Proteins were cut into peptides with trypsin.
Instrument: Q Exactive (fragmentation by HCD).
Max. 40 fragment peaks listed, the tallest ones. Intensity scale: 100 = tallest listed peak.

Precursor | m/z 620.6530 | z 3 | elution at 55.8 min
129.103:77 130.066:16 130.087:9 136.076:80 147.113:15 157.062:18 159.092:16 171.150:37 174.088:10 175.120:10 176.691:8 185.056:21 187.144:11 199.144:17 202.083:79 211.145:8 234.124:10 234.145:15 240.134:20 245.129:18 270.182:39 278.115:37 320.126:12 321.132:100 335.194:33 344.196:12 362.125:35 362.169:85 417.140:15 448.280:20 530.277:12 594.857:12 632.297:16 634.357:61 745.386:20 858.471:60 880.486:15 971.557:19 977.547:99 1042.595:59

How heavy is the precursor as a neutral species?
1858.937 Da, i.e. (m/z − 1.00728) × 3.

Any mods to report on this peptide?
None.

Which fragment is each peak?
129.103 y1-H2O | 130.087 y1-NH3 | 136.076 imm Y | 147.113 y1 | 174.088 a2 | 185.056 b2-NH3 | 202.083 b2 | 234.145 y2 | 335.194 y3 | 344.196 internal PFV | 448.280 y4 | 530.277 internal PFVW | 634.357 y5 | 880.486 y7 | 977.547 y8

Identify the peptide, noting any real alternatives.
SNYNFEKPFVWLTSK (confident, 99%)

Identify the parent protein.
GTP-binding nuclear protein Ran (ranA, P33519), residues 149 to 163.

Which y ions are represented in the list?
y1, y2, y3, y4, y5, y7 and y8.